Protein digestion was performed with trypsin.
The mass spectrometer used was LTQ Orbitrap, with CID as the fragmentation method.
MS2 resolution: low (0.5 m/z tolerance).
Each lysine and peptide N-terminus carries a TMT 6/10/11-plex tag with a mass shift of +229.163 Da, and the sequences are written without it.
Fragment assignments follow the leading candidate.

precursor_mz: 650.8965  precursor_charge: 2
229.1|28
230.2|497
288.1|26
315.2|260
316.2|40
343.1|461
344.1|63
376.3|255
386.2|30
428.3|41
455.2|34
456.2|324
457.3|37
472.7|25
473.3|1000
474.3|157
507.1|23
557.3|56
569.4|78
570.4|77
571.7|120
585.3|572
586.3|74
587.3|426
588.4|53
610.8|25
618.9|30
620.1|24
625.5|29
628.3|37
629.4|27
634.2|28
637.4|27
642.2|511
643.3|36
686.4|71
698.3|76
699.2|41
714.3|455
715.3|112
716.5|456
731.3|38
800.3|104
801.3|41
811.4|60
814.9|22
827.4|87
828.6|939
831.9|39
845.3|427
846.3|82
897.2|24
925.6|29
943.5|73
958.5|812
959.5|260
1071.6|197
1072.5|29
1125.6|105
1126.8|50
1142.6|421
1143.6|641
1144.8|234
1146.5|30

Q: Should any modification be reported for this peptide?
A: Modifications to report: none.

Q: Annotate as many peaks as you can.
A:
m/z 315.2: a1
m/z 343.1: b1
m/z 376.3: y1
m/z 428.3: a2
m/z 455.2: y2-H2O
m/z 456.2: b2
m/z 457.3: b2 13C
m/z 473.3: y2
m/z 474.3: y2 13C
m/z 557.3: a3
m/z 569.4: y3-H2O
m/z 585.3: b3
m/z 586.3: b3 13C
m/z 587.3: y3
m/z 588.4: y3 13C
m/z 642.2: prec-H2O^2+
m/z 686.4: a4
m/z 698.3: y4-H2O
m/z 699.2: y4-H2O 13C
m/z 714.3: b4
m/z 715.3: b4 13C
m/z 716.5: y4
m/z 811.4: b5-NH3
m/z 827.4: y5-H2O
m/z 845.3: y5
m/z 846.3: y5 13C
m/z 925.6: b6
m/z 958.5: y6
m/z 959.5: y6 13C

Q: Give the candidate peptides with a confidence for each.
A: ILEENPK
How sure: very high, 99%
Alternatives: none